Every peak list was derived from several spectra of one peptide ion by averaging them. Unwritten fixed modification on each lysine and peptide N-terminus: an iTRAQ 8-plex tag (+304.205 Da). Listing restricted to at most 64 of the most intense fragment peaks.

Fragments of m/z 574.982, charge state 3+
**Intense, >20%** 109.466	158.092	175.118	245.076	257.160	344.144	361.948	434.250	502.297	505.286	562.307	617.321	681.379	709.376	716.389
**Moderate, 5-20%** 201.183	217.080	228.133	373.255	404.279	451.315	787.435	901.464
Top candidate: EAGFLNAVDEVVR (0.99)
Mods: only the fixed ones | Theoretical neutral mass: 1721.9255 Da | Intensity explained: 87% | Protein: Glutamate--cysteine ligase, chloroplastic (GSH1, P46309) | Species: Arabidopsis thaliana | Order not shown by the fragments: none
Explained peaks:
m/z 158.092: y1-17
m/z 175.118: y1
m/z 217.080: int(DE-28)
m/z 228.133: int(LN)
m/z 245.076: int(DE)
m/z 257.160: y2-17
m/z 344.144: int(VDE)
m/z 373.255: y3
m/z 434.250: b1
m/z 502.297: y4
m/z 505.286: b2
m/z 562.307: b3
m/z 617.321: y5
m/z 681.379: a4
m/z 709.376: b4
m/z 716.389: y6
m/z 787.435: y7
m/z 901.464: y8

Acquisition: The sample originates from Arabidopsis thaliana. Fragmentation method: HCD.